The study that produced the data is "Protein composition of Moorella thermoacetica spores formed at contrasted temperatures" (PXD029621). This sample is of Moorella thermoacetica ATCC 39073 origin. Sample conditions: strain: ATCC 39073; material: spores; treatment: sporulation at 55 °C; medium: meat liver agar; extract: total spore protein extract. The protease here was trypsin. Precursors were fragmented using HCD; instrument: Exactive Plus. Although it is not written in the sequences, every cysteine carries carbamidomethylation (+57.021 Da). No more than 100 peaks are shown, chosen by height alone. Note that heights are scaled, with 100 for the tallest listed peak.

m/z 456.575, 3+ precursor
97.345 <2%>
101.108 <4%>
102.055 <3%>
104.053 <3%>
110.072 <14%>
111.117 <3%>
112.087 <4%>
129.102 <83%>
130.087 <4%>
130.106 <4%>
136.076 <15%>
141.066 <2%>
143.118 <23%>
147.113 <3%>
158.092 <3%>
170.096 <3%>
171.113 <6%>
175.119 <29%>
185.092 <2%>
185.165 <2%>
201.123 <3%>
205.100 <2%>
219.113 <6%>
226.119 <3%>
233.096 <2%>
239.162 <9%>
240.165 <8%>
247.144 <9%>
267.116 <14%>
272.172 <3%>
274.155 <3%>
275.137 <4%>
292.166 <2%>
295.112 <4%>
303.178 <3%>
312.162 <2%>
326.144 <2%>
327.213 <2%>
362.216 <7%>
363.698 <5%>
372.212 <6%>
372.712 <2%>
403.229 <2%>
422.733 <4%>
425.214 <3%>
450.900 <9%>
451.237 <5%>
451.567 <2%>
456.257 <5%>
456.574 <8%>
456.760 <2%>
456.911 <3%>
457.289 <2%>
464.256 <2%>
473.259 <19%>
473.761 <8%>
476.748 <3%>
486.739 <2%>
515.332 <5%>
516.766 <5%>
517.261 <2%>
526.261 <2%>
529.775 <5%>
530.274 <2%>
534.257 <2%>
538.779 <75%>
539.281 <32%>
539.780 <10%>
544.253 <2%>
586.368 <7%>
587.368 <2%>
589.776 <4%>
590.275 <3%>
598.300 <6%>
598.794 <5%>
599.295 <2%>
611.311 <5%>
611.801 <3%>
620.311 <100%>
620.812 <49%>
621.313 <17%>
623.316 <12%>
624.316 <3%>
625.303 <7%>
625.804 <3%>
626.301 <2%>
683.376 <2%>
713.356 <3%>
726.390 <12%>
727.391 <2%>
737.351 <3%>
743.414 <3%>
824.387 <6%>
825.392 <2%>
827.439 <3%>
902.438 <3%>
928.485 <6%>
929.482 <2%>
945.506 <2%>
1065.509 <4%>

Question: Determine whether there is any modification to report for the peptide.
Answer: None to report.

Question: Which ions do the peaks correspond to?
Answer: {"620.311": "y10²⁺", "538.779": "y9²⁺", "620.812": "y10²⁺+i", "539.281": "y9²⁺+i", "175.119": "y1", "473.259": "y8²⁺", "621.313": "y10²⁺+2i", "136.076": "Imm-Y", "267.116": "int. YM-CO", "726.390": "y6-NH3", "539.780": "y9²⁺+2i", "450.900": "prec-NH3³⁺", "456.574": "prec³⁺", "473.761": "y8²⁺+i", "625.303": "b5", "372.212": "y6²⁺", "928.485": "y8-NH3", "363.698": "y6-NH3²⁺", "451.237": "prec-NH3³⁺+i", "611.311": "y10-H2O²⁺", "529.775": "y9-H2O²⁺", "295.112": "int. YM", "112.087": "Imm-R-NH3", "275.137": "b2-NH3", "422.733": "y7²⁺", "101.108": "a1", "274.155": "b2-H2O", "611.801": "y10-NH3²⁺", "456.911": "prec³⁺+i", "827.439": "y7-NH3", "743.414": "y6", "104.053": "Imm-M", "158.092": "y1-NH3", "102.055": "Imm-E", "727.391": "y6-NH3+i", "292.166": "b2", "185.092": "int. PS", "929.482": "y8-NH3+i", "233.096": "int. MT", "451.567": "prec-NH3³⁺+2i", "464.256": "y8-H2O²⁺", "530.274": "y9-H2O²⁺+i", "205.100": "int. MT-CO", "372.712": "y6²⁺+i", "403.229": "y3", "945.506": "y8"}

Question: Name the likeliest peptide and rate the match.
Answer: KYMTTPSRVER (prob. 0.99)

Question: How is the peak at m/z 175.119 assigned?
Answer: The peak at m/z 175.119 comes from y1, that is, the last residue (R), charge 1+.

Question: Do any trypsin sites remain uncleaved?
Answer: Yes: after K1 and R8 (2 in all).